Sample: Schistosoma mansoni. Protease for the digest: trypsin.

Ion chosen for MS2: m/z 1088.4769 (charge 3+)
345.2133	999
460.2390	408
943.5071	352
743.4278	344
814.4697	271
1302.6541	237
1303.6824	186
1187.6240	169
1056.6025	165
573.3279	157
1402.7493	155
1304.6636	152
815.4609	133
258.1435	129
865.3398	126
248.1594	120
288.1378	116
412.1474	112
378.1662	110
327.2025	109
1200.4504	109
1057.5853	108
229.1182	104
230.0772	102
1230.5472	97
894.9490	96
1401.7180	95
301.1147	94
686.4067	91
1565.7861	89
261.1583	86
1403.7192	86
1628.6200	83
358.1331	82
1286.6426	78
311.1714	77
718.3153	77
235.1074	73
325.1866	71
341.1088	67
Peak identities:
248.16 → y2 +TK
345.21 → y3 +P
460.24 → y4 +D
573.33 → y5 +I
686.41 → y6 +I
743.43 → y7 +G
814.47 → y8 +A
943.51 → y9 +E
1056.60 → y10 +I
1187.62 → y11 +M
1302.65 → y12 +D
1401.72 → y13 +V
288.14 → b3 +VMG
718.32 → b7
865.34 → b8 +M[+15.9949]
1200.45 → b11 +GYD
1628.62 → b15
327.20 → y3-H2O
229.12 → internal ID
230.08 → internal ND
235.11 → internal AY
301.11 → internal NDA
358.13 → internal QND
378.17 → internal YVD
Candidates, best first:
  VMGMGQNM[+15.9949]GYDAQNDAYVDMIEAGIIDPTK (tentative)
  VMGM[+15.9949]GQNMGYDAQNDAYVDMIEAGIIDPTK (speculative)
Precursor neutral mass: 3262.409 Da